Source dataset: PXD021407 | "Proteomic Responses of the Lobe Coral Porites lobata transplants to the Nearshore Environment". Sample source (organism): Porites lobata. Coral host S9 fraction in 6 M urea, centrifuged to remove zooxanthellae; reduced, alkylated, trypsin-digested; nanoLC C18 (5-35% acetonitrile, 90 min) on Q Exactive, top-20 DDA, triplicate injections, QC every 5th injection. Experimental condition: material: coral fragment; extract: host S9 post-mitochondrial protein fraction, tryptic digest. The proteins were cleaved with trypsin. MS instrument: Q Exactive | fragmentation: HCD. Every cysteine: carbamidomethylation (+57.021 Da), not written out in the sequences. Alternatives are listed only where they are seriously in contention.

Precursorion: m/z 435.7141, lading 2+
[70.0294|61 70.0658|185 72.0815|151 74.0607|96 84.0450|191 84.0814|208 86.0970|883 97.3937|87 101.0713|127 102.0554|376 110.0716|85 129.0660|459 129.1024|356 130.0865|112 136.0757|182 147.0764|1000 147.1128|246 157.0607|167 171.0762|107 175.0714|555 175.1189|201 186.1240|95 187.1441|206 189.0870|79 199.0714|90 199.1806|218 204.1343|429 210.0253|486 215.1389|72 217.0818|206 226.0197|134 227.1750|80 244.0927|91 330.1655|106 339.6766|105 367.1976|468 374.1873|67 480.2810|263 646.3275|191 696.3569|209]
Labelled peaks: y_1 +K (147.1128), y_2 +G (204.1343), y_3 +Y (367.1976), y_4 +I (480.2810), y_6 +SE (696.3569), b_2 +SS (175.0714), y_1-H2O (129.1024), y_1-NH3 (130.0865), y_2-H2O (186.1240), y_6-H2O(2+) (339.6766), b_2-H2O (157.0607), b_3-H2O (244.0927), a_2 (147.0764), internal-SE-CO (189.0870), internal-SE-H2O (199.0714), internal-SE (217.0818), internal-SEI (330.1655), immonium E-H2O (84.0450), immonium K-NH3 (84.0814), immonium L/I (86.0970), immonium E (102.0554), immonium Y (136.0757)
Best match: SSSEIYGK
Assignment confidence: confident
Modified residues: none | Elemental formula: C37H59N9O15 | Share of listed intensity explained: 68% | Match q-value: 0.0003 | Source protein: glycerol kinase (PLOB_00013614, A0ABN8NG47) | Neutral mass: 869.414 Da | Order not fixed by the main ion series: S3-E4